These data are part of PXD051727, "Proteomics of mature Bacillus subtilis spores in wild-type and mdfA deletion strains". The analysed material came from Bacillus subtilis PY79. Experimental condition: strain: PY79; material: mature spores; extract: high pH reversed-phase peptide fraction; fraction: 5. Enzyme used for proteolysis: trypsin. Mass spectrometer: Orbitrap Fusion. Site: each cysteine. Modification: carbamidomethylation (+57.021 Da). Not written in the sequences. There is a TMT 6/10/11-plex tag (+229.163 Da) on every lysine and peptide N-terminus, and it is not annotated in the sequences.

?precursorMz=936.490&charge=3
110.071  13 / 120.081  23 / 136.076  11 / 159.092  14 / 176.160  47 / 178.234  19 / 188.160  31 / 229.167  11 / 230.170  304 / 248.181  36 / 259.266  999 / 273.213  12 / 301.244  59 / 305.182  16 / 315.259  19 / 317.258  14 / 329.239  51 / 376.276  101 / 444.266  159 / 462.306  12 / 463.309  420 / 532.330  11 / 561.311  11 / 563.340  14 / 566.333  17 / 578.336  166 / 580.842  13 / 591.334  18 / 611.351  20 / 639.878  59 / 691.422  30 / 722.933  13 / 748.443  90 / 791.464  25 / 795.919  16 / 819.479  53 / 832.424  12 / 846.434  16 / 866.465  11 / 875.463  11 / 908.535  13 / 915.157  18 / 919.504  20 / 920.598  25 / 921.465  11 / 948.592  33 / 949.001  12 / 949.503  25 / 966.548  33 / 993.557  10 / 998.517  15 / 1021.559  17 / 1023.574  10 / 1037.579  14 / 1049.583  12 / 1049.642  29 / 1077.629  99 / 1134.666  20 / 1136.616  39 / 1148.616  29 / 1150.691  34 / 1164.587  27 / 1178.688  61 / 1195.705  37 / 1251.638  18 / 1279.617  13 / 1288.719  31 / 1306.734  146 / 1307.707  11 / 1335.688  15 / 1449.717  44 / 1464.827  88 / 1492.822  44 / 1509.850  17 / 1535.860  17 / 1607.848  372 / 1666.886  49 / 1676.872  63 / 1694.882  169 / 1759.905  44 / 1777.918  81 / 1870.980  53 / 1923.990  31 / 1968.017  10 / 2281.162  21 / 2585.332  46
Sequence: VDFKETQWDSM(ox)FAGLN(deam)SK
Probability: 99%
Monoisotopic mass: 2806.4456 Da
Backbone bonds with an ion: 17 of 17
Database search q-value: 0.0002
Protein's organism: Bacillus subtilis
Measured neutral mass: 2806.448 Da
Order not shown by the fragments: none
Peaks accounted for: 376.276 is y1 | 463.309 is y2 | 578.336 is y3 | 691.422 is y4 | 748.443 is y5 | 819.479 is y6 | 966.548 is y7 | 329.239 is b1 | 444.266 is b2 | 591.334 is b3 | 948.592 is b4 | 1077.629 is b5 | 1178.688 is b6 | 1306.734 is b7 | 1492.822 is b8 | 1607.848 is b9 | 1694.882 is b10 | 921.465 is b11^2+ | 561.311 is y3-NH3 | 1049.583 is y8-CH4SO | 1136.616 is y9-CH4SO | 1251.638 is y10-CH4SO | 580.842 is b6-H2O^2+ | 795.919 is b9-NH3^2+ | 1676.872 is b10-H2O | 1777.918 is b11-CH4SO | 2281.162 is b16-CH4SO | 301.244 is a1 | 563.340 is a3 | 920.598 is a4 | 1049.642 is a5 | 1150.691 is a6 | 1464.827 is a8 | 1666.886 is a10 | 915.157 is precursor-CH4SO^3+ | 120.081 is F immonium | 159.092 is W immonium | 230.170 is intact tag